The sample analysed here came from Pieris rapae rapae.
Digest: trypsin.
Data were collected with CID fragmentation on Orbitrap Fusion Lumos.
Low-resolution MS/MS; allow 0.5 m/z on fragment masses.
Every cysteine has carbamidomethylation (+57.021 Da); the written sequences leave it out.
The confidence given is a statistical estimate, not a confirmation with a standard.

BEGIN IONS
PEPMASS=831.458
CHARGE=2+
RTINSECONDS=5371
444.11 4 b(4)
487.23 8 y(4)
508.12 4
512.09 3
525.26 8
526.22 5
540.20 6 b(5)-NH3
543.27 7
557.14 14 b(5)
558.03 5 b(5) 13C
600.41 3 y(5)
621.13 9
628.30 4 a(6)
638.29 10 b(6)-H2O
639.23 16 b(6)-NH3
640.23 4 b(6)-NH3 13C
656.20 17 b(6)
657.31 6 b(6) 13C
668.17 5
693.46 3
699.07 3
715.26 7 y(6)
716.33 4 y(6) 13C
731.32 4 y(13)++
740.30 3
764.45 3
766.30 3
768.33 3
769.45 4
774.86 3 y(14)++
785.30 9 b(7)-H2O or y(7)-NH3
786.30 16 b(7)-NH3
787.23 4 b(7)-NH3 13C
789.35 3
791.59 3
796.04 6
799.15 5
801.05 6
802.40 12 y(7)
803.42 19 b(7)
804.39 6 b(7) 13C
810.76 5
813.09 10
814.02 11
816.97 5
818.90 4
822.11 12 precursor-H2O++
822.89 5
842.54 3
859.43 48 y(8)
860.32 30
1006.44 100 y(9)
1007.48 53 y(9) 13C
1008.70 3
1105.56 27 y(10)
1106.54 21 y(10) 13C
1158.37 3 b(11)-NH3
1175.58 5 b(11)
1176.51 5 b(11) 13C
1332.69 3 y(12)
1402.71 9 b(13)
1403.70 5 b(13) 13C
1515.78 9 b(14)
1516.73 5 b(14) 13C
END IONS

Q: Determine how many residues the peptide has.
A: It has 15 residues.

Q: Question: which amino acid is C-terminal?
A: Residue: lysine (K).

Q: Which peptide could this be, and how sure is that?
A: LSENLVFGSDINLIK - 99%

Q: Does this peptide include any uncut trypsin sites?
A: No.

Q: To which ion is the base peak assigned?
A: The peak at m/z 1006.44 is the ion y(9), which here means the last 9 residues (FGSDINLIK), charge 1+.

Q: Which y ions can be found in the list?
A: y4, y5, y6, y7, y8, y9, y10, y12, y13 and y14.

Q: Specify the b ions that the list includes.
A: b4, b5, b6, b7, b11, b13 and b14.